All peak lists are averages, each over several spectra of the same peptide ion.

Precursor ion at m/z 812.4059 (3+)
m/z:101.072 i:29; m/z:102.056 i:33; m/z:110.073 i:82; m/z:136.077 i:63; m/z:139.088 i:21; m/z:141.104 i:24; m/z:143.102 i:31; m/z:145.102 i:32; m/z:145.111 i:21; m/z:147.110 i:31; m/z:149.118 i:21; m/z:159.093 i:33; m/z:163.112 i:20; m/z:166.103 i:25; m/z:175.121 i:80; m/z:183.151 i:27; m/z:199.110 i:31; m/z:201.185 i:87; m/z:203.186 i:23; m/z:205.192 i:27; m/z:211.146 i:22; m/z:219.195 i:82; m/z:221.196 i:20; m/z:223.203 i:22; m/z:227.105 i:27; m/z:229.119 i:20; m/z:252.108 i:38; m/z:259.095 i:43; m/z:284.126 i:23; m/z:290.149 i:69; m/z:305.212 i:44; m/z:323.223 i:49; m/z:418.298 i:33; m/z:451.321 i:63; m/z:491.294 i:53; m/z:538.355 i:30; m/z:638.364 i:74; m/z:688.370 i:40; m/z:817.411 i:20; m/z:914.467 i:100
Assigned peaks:
| m/z | ion |
|---|---|
| 175.121 | y1 +R |
| 290.149 | y2 +D |
| 688.370 | y6 |
| 817.411 | y7 +E |
| 914.467 | y8 +P |
| 491.294 | b1 +[iTRAQ8plex]-W |
| 638.364 | b2 +F |
| 284.126 | PEG internal |
| 102.056 | imm(E) |
| 159.093 | imm(W) |
| 305.212 | cleaved tag |
ID: [iTRAQ8plex]-WFPLTENDDVPEGLLDDR
Match confidence: 90%
Other candidates: none
Mods: an iTRAQ 8-plex tag on the N-terminus
Molecular formula: C102[13C]7H163N26[15N]O36
Matched intensity: 35%
Bonds covered: 7 of 17
Protein: Ribosomal protein S12 methylthiotransferase accessory factor YcaO (ycaO, P75838)
Residues: 108-125
Residues whose order the peaks leave open: P3-V10, G13-D16

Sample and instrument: The biological material was derived from Escherichia coli. MS/MS fragmentation: HCD.